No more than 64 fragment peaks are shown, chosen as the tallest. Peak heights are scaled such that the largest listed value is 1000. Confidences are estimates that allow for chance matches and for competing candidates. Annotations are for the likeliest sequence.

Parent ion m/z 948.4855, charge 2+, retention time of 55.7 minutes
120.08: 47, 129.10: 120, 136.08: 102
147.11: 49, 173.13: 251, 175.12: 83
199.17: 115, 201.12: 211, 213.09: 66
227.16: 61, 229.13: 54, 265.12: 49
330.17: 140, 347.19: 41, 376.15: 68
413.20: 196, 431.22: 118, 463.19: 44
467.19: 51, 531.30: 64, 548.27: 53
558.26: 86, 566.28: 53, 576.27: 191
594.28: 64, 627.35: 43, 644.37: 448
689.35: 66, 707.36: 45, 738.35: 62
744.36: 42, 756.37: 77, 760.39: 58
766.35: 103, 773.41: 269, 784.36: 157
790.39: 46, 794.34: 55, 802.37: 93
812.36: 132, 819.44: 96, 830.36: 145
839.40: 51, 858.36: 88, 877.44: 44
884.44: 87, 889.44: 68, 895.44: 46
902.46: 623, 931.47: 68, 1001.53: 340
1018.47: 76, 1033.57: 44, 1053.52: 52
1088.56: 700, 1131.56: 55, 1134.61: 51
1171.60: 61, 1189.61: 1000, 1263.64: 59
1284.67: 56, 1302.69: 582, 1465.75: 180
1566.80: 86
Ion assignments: 175.12 is y1 +R, 644.37 is y6, 773.41 is y7 +E, 902.46 is y8 +E, 1001.53 is y9 +V, 1088.56 is y10 +S, 1189.61 is y11 +T, 1302.69 is y12 +L, 1465.75 is y13 +Y, 1566.80 is y14 +T, 201.12 is b2 +SI, 330.17 is b3 +E, 431.22 is b4 +T, 594.28 is b5 +Y, 707.36 is b6 +L, 895.44 is b8 +TS, 627.35 is y6-NH3, 884.44 is y8-H2O, 1171.60 is y11-H2O, 1284.67 is y12-H2O, 413.20 is b4-H2O, 576.27 is b5-H2O, 689.35 is b6-H2O, 877.44 is b8-H2O, 173.13 is a2, 566.28 is a5, 265.12 is int(TY), 136.08 is immonium Y
Leading candidate: SIETYLTSVEEPLSATR, probability 99%
Mods: none
Chemical formula: C82H134N20O31
Matched intensity: 70%
Measured neutral mass: 1894.956 Da

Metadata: Proteins were subjected to digestion with trypsin.